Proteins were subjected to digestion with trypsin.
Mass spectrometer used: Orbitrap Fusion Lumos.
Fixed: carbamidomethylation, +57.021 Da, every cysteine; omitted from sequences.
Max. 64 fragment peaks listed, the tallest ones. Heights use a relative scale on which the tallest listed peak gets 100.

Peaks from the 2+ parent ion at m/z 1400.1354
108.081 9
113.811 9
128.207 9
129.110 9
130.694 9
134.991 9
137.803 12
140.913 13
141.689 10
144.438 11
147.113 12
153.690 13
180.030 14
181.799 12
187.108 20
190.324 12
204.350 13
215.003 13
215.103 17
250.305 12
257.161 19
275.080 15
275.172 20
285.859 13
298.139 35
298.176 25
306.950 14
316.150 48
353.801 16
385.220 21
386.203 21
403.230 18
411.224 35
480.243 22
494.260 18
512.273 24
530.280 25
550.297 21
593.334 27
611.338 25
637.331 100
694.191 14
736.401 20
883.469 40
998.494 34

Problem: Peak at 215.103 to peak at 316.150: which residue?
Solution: It works out to 101.047, which fits threonine (T) (residue mass 101.048).

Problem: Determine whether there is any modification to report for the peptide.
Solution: Yes, the peptide bears oxidation on M13 and oxidation on M14.

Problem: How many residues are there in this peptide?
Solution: 23 residues.

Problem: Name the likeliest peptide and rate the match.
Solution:
1. DVTITVCNFETNM(ox)M(ox)LDFVSFQQK (prob. 99%)

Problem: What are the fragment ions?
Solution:
| m/z | ion |
|---|---|
| 147.113 | y1+ |
| 187.108 | a2+ |
| 215.103 | b2+ |
| 257.161 | y2-H2O+ |
| 275.080 | internal CN |
| 275.172 | y2+ |
| 298.139 | b3-H2O+ |
| 316.150 | b3+ |
| 385.220 | y3-H2O+ |
| 386.203 | y3-NH3+ |
| 403.230 | y3+ |
| 411.224 | b4-H2O+ |
| 512.273 | b5-H2O+ |
| 530.280 | b5+ |
| 550.297 | y4+ |
| 611.338 | b6-H2O+ |
| 637.331 | y5+ |
| 736.401 | y6+ |
| 883.469 | y7+ |
| 998.494 | y8+ |